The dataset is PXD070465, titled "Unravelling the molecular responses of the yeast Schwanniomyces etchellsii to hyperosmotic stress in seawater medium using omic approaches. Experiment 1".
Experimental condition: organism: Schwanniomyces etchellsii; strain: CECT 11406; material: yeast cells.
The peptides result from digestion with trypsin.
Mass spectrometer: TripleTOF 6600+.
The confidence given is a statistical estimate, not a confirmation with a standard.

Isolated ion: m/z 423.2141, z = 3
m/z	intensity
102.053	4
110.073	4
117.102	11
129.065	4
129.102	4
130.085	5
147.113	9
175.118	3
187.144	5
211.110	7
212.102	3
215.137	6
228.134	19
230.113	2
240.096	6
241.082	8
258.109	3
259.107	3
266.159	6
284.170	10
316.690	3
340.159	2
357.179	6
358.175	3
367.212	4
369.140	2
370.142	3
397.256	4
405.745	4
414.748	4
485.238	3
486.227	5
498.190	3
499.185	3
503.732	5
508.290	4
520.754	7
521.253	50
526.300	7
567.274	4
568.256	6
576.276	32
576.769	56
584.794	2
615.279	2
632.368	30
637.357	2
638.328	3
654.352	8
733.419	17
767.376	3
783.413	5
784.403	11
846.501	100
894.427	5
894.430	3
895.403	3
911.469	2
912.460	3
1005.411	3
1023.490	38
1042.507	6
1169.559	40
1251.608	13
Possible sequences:
1) VQEQEQEIHK, probability 0.99
Molecular formula: C53H86N16O20
Calculated mass: 1266.6204 Da
Cleavages seen: 9 of 9
Precursor neutral mass: 1266.620 Da
Order not fixed by the main ion series: none
Matched peaks: 1023.490 = y8-NH3 | 576.276 = y9-NH3^2 | 228.134 = b2 | 284.170 = y2 | 147.113 = y1 | 654.352 = y5 | 520.754 = y8^2 | 526.300 = y4 | 211.110 = b2-NH3 | 357.179 = b3 | 266.159 = y2-H2O | 130.085 = y1-NH3 | 783.413 = y6 | 397.256 = y3 | 508.290 = y4-H2O | 110.073 = immonium H | 129.102 = y1-H2O | 485.238 = b4 | 894.430 = y7-NH3 | 584.794 = y9^2 | 911.469 = y7